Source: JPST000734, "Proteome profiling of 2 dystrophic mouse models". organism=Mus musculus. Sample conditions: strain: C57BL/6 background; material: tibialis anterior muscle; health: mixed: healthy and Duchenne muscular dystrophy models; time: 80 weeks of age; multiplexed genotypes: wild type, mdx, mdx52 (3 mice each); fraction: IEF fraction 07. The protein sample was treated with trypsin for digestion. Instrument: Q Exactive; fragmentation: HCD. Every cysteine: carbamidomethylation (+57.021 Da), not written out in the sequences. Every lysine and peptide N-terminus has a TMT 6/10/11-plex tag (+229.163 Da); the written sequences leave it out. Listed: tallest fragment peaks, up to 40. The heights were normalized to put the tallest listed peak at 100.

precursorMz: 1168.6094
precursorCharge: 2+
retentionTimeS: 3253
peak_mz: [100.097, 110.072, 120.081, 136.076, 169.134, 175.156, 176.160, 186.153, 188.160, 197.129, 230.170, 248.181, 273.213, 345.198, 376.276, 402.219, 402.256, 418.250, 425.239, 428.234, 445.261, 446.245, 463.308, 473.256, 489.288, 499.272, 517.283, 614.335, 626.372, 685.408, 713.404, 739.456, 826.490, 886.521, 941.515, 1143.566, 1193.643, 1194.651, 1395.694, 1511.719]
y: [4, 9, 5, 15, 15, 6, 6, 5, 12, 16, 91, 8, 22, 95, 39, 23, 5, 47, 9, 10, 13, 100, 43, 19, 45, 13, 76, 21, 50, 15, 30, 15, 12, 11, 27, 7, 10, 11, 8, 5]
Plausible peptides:
  DTAPVLDSDGSYFIYSK	99%
PTMs: only the fixed ones | Elemental formula: C101[13C]8H164N20[15N]2O34 | Calculated mass: 2335.1989 Da | Error: +2.3 ppm | Matched intensity: 86% | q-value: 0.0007 | Order not shown by the fragments: S8-D9, G10-Y12
Explained peaks: 376.28 -> y1, 463.31 -> y2, 626.37 -> y3, 739.46 -> y4, 886.52 -> y5, 1193.64 -> y8, 1395.69 -> y10, 345.20 -> b1, 446.25 -> b2, 517.28 -> b3, 614.34 -> b4, 713.40 -> b5, 826.49 -> b6, 941.52 -> b7, 1143.57 -> b9, 428.23 -> b2-H2O, 499.27 -> b3-H2O, 418.25 -> a2, 489.29 -> a3, 685.41 -> a5, 169.13 -> internal PV-CO, 197.13 -> internal PV, 425.24 -> internal PVLD, 120.08 -> imm F, 136.08 -> imm Y, 230.17 -> cleaved tag, 1194.65 -> y8 isotope